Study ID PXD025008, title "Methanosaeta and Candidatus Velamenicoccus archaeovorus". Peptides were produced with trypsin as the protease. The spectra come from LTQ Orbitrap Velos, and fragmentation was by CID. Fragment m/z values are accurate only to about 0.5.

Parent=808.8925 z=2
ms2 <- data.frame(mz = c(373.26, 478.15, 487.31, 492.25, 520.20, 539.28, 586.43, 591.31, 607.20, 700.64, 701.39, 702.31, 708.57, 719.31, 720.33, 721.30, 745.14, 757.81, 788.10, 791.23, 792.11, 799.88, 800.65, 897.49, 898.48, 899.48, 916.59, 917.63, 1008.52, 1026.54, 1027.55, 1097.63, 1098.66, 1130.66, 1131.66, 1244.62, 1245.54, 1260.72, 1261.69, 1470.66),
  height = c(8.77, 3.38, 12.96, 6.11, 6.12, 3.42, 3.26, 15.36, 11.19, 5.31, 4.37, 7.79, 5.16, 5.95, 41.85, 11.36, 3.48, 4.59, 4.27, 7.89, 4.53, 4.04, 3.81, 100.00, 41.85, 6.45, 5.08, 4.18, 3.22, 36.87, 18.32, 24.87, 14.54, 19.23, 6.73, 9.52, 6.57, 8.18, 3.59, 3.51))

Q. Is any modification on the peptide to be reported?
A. Modifications to report: none.

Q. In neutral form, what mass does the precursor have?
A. 1615.770 Da, where the mass equals 2 times (m/z − 1.00728).

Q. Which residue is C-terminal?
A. Lysine, written K.

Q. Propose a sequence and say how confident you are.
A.
- GAIDYAEPVDVNPEK (prob. 0.99)

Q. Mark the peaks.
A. y8+ = 897.49; b7+ = 720.33; y8+ M+1 = 898.48; y9+ = 1026.54; y10+ = 1097.63; b11+ = 1130.66; y9+ M+1 = 1027.55; b6+ = 591.31; y10+ M+1 = 1098.66; y4+ = 487.31; b7+ M+1 = 721.30; b12+ = 1244.62; y3+ = 373.26; y11+ = 1260.72; b7-H2O+ = 702.31; b11+ M+1 = 1131.66; b12+ M+1 = 1245.54; b5+ = 520.20; a5+ = 492.25; b9+ = 916.59; y6+ = 701.39; prec-H2O++ = 799.88; y11+ M+1 = 1261.69; y13++ = 745.14; y5+ = 586.43; y9-H2O+ = 1008.52

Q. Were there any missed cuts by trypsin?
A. Missed sites: 0.